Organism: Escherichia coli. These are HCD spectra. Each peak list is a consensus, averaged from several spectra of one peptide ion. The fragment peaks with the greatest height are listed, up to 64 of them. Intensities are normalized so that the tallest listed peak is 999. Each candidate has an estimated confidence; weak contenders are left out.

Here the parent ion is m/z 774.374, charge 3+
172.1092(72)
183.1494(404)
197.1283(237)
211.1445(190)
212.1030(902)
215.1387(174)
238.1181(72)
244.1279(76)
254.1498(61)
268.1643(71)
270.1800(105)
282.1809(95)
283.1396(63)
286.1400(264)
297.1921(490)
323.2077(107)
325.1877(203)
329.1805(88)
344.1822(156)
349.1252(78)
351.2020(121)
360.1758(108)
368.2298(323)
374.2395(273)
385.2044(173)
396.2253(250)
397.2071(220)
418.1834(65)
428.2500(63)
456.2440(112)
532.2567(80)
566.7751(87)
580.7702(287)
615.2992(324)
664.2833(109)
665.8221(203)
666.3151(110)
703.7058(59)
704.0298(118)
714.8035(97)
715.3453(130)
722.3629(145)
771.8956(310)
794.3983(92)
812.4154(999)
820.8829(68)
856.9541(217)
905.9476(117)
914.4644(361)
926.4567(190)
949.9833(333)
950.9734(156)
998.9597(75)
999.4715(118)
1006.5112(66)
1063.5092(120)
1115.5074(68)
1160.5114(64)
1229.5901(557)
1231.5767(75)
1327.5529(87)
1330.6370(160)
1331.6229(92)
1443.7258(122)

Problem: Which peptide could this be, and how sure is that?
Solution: GGPLADGIVITPS[Sulfo]HNPPEDGGIK (prob. 99%)

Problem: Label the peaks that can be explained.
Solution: y4+ at 374.2395; y8+ at 812.4154; y9+ +N at 926.4567; y10+ +H at 1063.5092; y10++ at 532.2567; y12+ +PS[Sulfo] at 1327.5529; y12++ at 664.2833; y13++ +T at 714.8035; y15++ +VI at 820.8829; y17++ +GI at 905.9476; y19++ +AD at 998.9597; b3+ +GGP at 212.1030; b4+ +L at 325.1877; b5+ +A at 396.2253; y8-H2O+ at 794.3983; a4+ at 297.1921; a5+ at 368.2298; internal GPL at 268.1643; internal GIV at 270.1800; internal PLA at 282.1809; internal DGI at 286.1400; internal DGIV at 385.2044; internal PLAD at 397.2071; y19++ isotope at 999.4715

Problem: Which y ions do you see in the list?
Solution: y4, y8, y9, y10, y12, y13, y15, y17 and y19.

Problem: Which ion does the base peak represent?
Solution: The ion y8+ gives the peak at m/z 812.4154; it corresponds to the last 8 residues (PPEDGGIK), charge 1+.